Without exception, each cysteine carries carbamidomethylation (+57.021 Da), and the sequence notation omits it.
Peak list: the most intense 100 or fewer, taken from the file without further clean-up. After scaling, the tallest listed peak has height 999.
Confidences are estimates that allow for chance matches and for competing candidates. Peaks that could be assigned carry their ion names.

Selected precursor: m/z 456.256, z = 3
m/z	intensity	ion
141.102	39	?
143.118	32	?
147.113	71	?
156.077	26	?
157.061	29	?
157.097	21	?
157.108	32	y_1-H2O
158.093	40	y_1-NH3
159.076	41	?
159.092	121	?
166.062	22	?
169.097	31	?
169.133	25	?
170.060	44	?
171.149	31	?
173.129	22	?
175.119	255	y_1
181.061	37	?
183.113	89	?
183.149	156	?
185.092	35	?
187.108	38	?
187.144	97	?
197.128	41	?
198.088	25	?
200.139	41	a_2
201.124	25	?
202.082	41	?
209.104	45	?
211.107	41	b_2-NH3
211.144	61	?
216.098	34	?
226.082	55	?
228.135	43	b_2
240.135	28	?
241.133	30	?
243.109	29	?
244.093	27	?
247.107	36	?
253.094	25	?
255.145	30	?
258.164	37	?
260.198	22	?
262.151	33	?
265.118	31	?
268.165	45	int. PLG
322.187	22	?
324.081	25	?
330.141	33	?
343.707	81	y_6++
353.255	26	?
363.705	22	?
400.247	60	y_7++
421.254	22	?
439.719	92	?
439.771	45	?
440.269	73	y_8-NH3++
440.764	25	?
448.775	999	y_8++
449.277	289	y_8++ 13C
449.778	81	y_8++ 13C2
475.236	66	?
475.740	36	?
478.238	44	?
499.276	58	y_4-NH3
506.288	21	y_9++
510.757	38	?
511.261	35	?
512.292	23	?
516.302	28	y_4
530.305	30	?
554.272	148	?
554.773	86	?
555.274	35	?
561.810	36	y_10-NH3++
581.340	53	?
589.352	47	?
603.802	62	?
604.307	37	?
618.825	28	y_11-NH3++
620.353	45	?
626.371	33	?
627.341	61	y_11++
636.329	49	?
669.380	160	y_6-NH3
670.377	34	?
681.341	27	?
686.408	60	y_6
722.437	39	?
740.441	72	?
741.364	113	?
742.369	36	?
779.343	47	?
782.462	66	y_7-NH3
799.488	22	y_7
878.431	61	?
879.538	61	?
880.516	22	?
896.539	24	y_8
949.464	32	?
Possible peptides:
#1 INQDPLGIQGRR [99%]
Molecular formula: C57H99N21O18; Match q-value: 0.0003; Residues the ladder does not order: G7-I8, Q9-R11

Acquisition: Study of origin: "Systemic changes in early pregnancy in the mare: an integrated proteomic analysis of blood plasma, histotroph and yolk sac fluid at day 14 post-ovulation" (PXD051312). The origin of the sample is Equus caballus. The digest was prepared with trypsin. Ions fragmented via HCD.